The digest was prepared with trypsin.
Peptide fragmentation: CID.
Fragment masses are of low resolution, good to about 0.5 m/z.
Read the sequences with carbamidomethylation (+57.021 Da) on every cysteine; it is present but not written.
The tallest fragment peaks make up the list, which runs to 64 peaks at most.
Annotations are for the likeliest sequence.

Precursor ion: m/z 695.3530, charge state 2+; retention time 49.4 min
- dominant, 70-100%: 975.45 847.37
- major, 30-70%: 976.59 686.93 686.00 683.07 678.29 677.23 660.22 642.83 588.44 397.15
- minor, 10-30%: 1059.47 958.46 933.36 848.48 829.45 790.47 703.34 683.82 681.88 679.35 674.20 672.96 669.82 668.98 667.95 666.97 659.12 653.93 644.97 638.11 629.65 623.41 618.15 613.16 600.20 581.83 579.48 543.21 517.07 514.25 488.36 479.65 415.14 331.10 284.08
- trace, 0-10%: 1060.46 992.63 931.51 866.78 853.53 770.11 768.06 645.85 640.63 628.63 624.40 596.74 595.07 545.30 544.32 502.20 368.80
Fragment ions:
* 331.10 = y3 +SPK
* 703.34 = y6 +PFQ
* 790.47 = y7 +S
* 847.37 = y8 +G
* 975.45 = y9 +Q
* 488.36 = y9^2+
* 588.44 = y11^2+ +SI
* 415.14 = b4
* 543.21 = b5 +Q
* 600.20 = b6 +G
* 931.51 = b9 +SPF
* 1059.47 = b10 +Q
* 958.46 = y9-NH3
* 284.08 = b3-H2O
* 397.15 = b4-H2O
* 686.00 = precursor-H2O^2+
* 848.48 = y8 iso1
* 976.59 = y9 iso1
* 1060.46 = b10 iso1
Proposed sequence: DVSIQGSPFQSPK
Confidence: near certain
Lower-ranked matches: none
Modifications: none | Chemical formula: C61H96N16O21 | Calculated mass: 1388.6936 Da | Precursor error: -1.5 ppm | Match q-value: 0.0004 | Residues the ladder does not order: D1-V2, S3-I4, P8-F9, S11-K13